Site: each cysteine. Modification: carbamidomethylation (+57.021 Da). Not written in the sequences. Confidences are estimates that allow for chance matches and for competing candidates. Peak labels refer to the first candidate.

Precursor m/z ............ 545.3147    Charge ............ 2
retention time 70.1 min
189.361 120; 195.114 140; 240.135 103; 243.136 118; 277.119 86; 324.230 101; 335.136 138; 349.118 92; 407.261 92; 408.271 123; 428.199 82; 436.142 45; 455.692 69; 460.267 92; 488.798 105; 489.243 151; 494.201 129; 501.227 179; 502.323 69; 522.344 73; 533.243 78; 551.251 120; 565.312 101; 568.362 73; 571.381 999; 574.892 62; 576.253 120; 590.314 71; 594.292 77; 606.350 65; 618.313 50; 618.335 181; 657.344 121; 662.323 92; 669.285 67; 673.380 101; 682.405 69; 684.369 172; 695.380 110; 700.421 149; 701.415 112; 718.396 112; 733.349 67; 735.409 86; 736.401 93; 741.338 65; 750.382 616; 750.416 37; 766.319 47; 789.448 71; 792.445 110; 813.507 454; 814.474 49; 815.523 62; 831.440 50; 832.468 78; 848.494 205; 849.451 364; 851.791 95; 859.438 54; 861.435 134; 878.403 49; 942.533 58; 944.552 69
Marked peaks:
571.381 → y(5)
700.421 → y(6)
813.507 → y(7)
407.261 → y(7)²⁺
942.533 → y(8)
277.119 → b(2)
682.405 → y(6)-H2O
501.227 → b(4)-H2O
324.230 → internal-PLL
Shortlist:
1. FEIEPLLTK, 0.99
Modifications: none; Chemical formula: C52H84N10O15; Theoretical neutral mass: 1088.6118 Da; Precursor error: +2.8 ppm; Explained intensity: 27%; Bond coverage: 4 of 8; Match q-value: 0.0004; Neutral mass: 1088.615 Da; Order taken from the database: P5-K9

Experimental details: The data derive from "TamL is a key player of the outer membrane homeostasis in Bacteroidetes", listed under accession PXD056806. In terms of species, the sample is from Flavobacterium johnsoniae. Digestion: trypsin. Instrument = timsTOF Pro.